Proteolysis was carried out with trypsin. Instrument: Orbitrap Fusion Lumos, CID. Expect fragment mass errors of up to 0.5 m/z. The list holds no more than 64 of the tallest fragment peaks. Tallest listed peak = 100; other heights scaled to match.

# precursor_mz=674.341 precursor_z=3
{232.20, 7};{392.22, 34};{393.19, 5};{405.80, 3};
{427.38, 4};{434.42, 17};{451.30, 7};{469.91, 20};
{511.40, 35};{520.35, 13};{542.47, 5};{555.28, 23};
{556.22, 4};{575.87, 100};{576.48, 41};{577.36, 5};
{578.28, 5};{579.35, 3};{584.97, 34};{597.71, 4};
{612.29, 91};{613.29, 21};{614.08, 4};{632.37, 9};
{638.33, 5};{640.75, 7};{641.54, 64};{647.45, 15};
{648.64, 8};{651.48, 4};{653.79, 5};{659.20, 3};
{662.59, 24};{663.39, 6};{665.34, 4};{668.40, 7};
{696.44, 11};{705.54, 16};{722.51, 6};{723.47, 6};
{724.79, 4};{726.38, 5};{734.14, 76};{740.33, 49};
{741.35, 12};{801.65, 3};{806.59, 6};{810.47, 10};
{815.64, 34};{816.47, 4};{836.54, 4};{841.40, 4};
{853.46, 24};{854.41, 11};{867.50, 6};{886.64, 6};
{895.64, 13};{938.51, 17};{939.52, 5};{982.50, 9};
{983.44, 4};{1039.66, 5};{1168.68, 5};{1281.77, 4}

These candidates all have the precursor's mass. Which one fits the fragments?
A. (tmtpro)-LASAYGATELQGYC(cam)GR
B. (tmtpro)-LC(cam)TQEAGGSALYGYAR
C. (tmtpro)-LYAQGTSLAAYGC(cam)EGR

(tmtpro)-LASAYGATELQGYC(cam)GR, choice A. Matching b and y ions: 18 for A, 2 for B and 5 for C.

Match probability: 99%
Marked peaks: [(232.20, "y2"), (392.22, "y3"), (555.28, "y4"), (612.29, "y5"), (740.33, "y6"), (853.46, "y7"), (427.38, "y7²⁺"), (982.50, "y8"), (542.47, "y9²⁺"), (576.48, "b3"), (647.45, "b4"), (810.47, "b5"), (867.50, "b6"), (434.42, "b6²⁺"), (938.51, "b7"), (469.91, "b7²⁺"), (1039.66, "b8"), (520.35, "b8²⁺"), (1168.68, "b9"), (584.97, "b9²⁺"), (1281.77, "b10"), (641.54, "b10²⁺"), (705.54, "b11²⁺"), (734.14, "b12²⁺"), (815.64, "b13²⁺"), (895.64, "b14²⁺"), (511.40, "b8-H2O²⁺"), (575.87, "b9-H2O²⁺"), (632.37, "b10-H2O²⁺"), (696.44, "b11-H2O²⁺"), (806.59, "b13-H2O²⁺"), (886.64, "b14-H2O²⁺"), (393.19, "y3+i"), (556.22, "y4+i"), (577.36, "b3+i"), (613.29, "y5+i"), (648.64, "b4+i"), (741.35, "y6+i"), (854.41, "y7+i"), (939.52, "b7+i"), (983.44, "y8+i")]